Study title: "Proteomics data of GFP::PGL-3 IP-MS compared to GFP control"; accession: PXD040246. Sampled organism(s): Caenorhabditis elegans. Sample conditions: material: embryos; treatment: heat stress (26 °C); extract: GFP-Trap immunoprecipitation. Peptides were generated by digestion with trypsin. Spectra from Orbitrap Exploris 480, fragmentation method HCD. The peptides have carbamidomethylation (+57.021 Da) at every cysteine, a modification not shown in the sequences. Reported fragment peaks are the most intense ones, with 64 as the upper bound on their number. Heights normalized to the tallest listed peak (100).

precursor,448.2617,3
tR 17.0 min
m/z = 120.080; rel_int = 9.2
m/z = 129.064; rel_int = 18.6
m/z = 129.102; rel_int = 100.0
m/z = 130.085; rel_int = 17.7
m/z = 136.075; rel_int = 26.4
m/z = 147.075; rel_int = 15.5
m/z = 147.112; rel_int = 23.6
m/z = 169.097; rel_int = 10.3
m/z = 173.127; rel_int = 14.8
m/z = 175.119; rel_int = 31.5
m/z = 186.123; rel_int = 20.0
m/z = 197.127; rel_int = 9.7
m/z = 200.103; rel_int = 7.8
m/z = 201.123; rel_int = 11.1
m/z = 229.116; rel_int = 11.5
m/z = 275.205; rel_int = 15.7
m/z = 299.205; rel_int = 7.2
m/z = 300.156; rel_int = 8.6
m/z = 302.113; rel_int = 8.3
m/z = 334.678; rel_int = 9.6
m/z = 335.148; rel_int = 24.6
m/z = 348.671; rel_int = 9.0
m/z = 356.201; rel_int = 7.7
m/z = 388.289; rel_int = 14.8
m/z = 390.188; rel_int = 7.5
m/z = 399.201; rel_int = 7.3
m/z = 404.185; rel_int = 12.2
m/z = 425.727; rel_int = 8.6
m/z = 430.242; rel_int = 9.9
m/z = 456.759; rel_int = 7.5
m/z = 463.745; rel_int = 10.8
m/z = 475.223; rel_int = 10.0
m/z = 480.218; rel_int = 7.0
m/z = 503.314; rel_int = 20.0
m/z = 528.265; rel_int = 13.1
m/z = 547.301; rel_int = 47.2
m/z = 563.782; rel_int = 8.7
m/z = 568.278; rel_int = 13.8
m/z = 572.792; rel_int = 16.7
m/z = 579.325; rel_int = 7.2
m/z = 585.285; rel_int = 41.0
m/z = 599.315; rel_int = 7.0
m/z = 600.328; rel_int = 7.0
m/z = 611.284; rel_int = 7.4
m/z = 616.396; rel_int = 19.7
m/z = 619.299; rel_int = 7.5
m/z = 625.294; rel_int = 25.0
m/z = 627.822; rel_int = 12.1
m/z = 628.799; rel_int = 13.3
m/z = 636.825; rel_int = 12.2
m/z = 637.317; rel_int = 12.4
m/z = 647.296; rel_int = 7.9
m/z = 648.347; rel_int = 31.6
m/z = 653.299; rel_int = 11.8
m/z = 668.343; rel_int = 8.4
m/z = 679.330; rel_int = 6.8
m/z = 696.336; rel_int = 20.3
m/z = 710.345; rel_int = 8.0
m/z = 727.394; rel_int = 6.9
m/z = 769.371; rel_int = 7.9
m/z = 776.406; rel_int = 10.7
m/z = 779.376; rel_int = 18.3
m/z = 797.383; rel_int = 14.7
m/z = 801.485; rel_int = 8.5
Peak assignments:
* 147.112 = y1
* 275.205 = y2
* 388.289 = y3
* 503.314 = y4
* 616.396 = y5
* 801.485 = y7
* 579.325 = y10++
* 186.123 = b2
* 299.205 = b3
* 599.315 = b6
* 300.156 = b6++
* 129.102 = y1-H2O
* 130.085 = y1-NH3
* 456.759 = y8-NH3++
* 169.097 = b2-NH3
* 710.345 = b7-NH3
Best hit: GKLDQGQLDIKK
Reliability: confident
Calculated mass: 1341.7616 Da
Error: +1.2 ppm
Share of listed intensity explained: 31%
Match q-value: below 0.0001
From protein: T-complex protein 11-like protein 1 (CELE_M05D6.2, G5ECL1)
Location: 161-172
Order taken from the database: G1-K2, D4-Q5